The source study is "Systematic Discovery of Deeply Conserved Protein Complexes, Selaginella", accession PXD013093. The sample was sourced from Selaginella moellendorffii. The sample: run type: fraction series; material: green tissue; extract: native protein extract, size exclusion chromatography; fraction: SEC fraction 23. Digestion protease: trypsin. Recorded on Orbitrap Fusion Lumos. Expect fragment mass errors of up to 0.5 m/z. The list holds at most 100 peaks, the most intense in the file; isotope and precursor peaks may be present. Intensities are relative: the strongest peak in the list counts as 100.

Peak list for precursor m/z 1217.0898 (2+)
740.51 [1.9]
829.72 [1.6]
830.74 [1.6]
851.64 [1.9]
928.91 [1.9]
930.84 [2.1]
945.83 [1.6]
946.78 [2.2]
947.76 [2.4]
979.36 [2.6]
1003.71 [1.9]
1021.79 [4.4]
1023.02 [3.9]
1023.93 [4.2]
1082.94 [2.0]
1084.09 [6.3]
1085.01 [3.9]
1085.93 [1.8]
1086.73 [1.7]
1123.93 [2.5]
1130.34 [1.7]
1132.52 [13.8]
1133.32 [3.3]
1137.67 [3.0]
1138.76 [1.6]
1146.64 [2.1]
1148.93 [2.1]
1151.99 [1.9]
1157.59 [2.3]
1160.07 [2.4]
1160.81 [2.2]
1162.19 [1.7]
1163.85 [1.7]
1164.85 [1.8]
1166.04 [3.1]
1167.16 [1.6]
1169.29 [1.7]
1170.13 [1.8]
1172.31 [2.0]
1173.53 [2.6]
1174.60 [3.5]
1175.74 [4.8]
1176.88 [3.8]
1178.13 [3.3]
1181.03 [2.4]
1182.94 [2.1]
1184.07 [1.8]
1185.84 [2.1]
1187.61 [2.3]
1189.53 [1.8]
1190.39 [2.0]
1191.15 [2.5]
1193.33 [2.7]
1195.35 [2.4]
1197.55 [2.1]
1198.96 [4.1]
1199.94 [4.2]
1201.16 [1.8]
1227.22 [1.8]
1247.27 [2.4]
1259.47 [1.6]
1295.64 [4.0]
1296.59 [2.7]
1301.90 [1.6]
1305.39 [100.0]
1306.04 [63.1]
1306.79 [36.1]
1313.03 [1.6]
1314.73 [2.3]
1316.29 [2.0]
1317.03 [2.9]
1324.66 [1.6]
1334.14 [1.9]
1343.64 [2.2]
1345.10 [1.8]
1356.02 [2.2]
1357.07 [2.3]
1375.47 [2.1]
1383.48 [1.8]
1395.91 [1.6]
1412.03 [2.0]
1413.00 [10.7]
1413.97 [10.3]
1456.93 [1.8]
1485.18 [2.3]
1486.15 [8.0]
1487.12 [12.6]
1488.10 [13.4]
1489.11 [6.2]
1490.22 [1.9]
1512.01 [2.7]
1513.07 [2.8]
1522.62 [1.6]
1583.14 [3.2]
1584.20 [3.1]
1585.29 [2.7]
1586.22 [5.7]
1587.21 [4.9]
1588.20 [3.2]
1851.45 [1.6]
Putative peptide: GIPYEYQAVGFANGLLDDEFSK (confidence 90%)
Calculated monoisotopic mass: 2432.1536 Da; Precursor mass error: +4.7 ppm; Intensity explained: 13%; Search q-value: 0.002; Observed mass: 2432.165 Da
Matched peaks:
m/z 1023.93: y(9)
m/z 1137.67: y(10)
m/z 1356.02: y(12)
m/z 1413.00: y(13)
m/z 1512.01: y(14)
m/z 1583.14: y(15)
m/z 1132.52: y(20)^2
m/z 1021.79: b(9)
m/z 1138.76: y(10) iso1
m/z 1357.07: y(12) iso1
m/z 1413.97: y(13) iso1
m/z 1513.07: y(14) iso1
m/z 1584.20: y(15) iso1